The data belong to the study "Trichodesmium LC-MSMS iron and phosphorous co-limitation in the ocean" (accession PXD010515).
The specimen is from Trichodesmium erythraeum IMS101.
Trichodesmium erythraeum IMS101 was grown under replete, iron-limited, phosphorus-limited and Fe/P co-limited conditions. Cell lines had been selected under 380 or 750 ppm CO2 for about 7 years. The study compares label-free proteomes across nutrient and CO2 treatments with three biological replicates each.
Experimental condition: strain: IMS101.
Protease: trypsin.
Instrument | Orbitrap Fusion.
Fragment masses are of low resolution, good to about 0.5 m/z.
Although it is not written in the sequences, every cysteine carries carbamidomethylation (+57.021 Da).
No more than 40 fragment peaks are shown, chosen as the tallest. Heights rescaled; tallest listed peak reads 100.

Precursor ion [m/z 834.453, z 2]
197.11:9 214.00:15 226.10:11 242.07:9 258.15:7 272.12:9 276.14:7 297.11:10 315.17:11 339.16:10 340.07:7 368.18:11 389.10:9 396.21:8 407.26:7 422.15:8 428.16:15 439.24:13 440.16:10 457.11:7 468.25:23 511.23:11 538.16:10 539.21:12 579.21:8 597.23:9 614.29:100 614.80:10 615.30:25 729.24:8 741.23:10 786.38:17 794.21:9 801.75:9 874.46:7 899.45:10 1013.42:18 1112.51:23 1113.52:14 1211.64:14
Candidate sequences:
1. AAVNTVVNLGDPQIEK (confident, 99%)
Formula: C72H122N20O25
Theoretical neutral mass: 1666.8890 Da
Share of listed intensity explained: 58%
From protein: Peptide chain release factor 3 (prfC, Q110K2)
Position in protein: 205-220
Observed mass: 1666.891 Da
Ion assignments:
y2: 276.14
y3: 389.10
y5: 614.29
y6: 729.24
y7: 786.38
y8: 899.45
y9: 1013.42
y10: 1112.51
y11: 1211.64
b3: 242.07
b5: 457.11
y2-H2O: 258.15
b4-NH3: 339.16
b5-H2O: 439.24
b6-H2O: 538.16
b6-NH3: 539.21
a3: 214.00
y5-NH3 or y11-H2O(2+): 597.23
y10 isotope: 1113.52